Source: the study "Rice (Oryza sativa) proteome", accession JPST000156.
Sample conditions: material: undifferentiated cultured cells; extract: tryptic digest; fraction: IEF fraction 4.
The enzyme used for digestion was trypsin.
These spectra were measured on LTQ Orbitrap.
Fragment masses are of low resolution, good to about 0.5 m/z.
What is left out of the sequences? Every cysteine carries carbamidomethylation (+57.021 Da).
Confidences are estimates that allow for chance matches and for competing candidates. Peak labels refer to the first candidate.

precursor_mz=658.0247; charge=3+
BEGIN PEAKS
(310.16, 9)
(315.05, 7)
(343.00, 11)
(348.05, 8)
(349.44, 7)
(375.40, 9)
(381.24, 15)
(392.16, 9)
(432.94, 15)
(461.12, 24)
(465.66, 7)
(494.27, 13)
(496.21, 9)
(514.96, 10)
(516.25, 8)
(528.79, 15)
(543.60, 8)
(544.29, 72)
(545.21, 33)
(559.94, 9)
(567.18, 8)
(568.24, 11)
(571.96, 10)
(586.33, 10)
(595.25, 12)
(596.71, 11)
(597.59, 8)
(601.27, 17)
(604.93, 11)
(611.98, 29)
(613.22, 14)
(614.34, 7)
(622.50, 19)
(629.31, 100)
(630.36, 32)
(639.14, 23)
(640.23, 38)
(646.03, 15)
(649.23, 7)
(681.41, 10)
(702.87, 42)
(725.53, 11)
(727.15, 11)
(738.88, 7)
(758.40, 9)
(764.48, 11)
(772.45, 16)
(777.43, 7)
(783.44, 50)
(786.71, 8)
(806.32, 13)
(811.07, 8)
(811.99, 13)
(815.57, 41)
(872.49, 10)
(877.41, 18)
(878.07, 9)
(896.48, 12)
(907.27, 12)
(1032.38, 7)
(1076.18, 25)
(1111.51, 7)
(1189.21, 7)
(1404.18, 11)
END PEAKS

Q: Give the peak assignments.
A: 496.21 y4; 783.44 y6; 392.16 y6++; 896.48 y7; 604.93 y10++; 702.87 y12++; 815.57 y14++; 907.27 y16++; 343.00 b4; 568.24 b6; 764.48 b8; 877.41 b9; 595.25 b12++; 738.88 b14++; 465.66 b10-H2O++; 586.33 b12-H2O++

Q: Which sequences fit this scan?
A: ASALPQPVLAQIWTYADK (99%)